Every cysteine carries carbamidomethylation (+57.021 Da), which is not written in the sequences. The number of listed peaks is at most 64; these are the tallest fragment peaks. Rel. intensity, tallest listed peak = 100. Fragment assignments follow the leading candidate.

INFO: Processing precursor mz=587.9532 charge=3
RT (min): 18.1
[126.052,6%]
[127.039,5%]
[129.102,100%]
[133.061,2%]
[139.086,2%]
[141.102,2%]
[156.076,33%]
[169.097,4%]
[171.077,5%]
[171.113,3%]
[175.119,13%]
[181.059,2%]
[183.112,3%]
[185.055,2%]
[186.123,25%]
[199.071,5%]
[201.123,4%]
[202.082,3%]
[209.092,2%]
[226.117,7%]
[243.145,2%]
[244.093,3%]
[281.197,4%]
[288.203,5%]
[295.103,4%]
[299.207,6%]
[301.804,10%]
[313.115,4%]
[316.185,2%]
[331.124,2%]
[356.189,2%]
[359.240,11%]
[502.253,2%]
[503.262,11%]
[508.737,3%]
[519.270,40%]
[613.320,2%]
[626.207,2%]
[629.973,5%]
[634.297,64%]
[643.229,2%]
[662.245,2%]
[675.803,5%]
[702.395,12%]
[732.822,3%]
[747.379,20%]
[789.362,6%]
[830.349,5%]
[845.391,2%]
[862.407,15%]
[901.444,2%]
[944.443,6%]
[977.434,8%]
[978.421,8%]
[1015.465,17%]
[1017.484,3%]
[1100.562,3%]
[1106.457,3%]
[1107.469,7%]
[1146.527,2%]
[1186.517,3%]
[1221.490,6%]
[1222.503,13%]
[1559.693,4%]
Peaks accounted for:
y1 +R	175.119
y2 +I	288.203
y3 +A	359.240
y4 +C	519.270
y5 +D	634.297
y6 +L	747.379
y7 +D	862.407
y8 +D	977.434
y10 +DE	1221.490
b2 +GK	186.123
b3 +I	299.207
b9	1015.465
y7-NH3	845.391
y13-NH3	1559.693
b2-NH3	169.097
b3-H2O	281.197
b3-H2O++	141.102
internal NK	243.145
Assignment: GKINKDEDDLDCAIR
Chance of being right: 99%
Also possible: none
Mods: only the fixed ones; Monoisotopic mass: 1760.8363 Da; Error: +0.8 ppm; Explained intensity: 44%; Cleavages seen: 11 of 14; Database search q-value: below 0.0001; Protein's organism: Sordaria macrospora

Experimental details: Sample origin: Sordaria macrospora. Experimental condition: strain: R19027 (wild type); genotype: wild type; genome: PRJNA391581; material: mycelium; time: 7 days; medium: BMM liquid medium; method: trypsin digestion, pH 8. The digesting enzyme was trypsin.